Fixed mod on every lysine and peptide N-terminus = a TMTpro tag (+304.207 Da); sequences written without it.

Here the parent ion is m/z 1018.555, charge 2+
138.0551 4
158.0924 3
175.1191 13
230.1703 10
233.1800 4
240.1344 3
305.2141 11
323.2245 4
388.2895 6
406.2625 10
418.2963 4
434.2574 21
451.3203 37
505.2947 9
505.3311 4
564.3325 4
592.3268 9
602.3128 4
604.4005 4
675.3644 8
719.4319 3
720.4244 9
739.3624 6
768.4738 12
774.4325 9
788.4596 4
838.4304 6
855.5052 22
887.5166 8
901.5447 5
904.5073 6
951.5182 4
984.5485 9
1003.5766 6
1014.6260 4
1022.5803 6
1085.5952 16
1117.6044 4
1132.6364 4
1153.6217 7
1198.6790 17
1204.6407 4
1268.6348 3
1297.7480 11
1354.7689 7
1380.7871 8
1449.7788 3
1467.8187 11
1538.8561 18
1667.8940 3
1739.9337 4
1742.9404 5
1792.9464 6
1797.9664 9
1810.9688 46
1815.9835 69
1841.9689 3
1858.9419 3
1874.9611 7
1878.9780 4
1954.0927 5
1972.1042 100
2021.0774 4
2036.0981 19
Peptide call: EASM[+15.9949]VITESPAALQLR [0.99]
Molecular formula: C81[13C]7H151N21[15N]2O29S
Calculated monoisotopic mass: 2035.0944 Da
Backbone bonds with an ion: 10 of 15
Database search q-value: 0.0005
From protein: Stomatin (STOM, P27105)
Residues the ladder does not order: P10-L15
Peaks accounted for: 158.0924 = y(1)-NH3, 175.1191 = y(1), 240.1344 = PAA internal, 305.2141 = cleaved tag, 406.2625 = a(1), 434.2574 = b(1), 505.2947 = b(2), 564.3325 = a(3), 592.3268 = b(3), 675.3644 = b(4)-CH4SO, 739.3624 = b(4), 768.4738 = y(7), 774.4325 = b(5)-CH4SO, 838.4304 = b(5), 855.5052 = y(8), 887.5166 = b(6)-CH4SO, 951.5182 = b(6), 984.5485 = y(9), 1085.5952 = y(10), 1117.6044 = b(8)-CH4SO, 1198.6790 = y(11), 1204.6407 = b(9)-CH4SO, 1268.6348 = b(9), 1297.7480 = y(12), 1380.7871 = y(13)-CH4SO, 1467.8187 = y(14)-CH4SO, 1538.8561 = y(15)-CH4SO, 2036.0981 = precursor

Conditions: Source organism: Homo sapiens. Proteins were cut into peptides with trypsin. Measured on Q Exactive HF-X. Peaks come from MaxQuant's processed lists, in which most multiply charged fragments are given as 1+.